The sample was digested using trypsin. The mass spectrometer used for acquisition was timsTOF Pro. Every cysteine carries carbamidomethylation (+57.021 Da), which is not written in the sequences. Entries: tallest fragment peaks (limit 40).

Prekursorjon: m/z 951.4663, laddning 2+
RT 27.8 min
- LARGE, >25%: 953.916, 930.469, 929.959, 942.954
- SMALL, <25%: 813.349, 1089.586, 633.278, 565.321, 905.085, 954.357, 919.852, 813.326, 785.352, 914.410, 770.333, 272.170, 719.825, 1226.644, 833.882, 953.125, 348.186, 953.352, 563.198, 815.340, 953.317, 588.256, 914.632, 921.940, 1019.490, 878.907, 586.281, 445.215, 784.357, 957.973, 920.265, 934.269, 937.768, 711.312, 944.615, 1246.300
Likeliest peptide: CAK[Carbamyl]CLHPLANETFVAK
Estimated probability: 35%
Could also be: other (prob. 65%)
Neutral mass: 1900.918 Da
Interpreted peaks:
  348.186 int. TFV
  563.198 b4
  565.321 y5
  711.312 b12-NH3 2+
  719.825 b12 2+
  784.357 b13-H2O 2+
  785.352 a6
  813.349 b6
  833.882 b14-H2O 2+
  942.954 prec-NH3 2+
  1089.586 y10
  1226.644 y11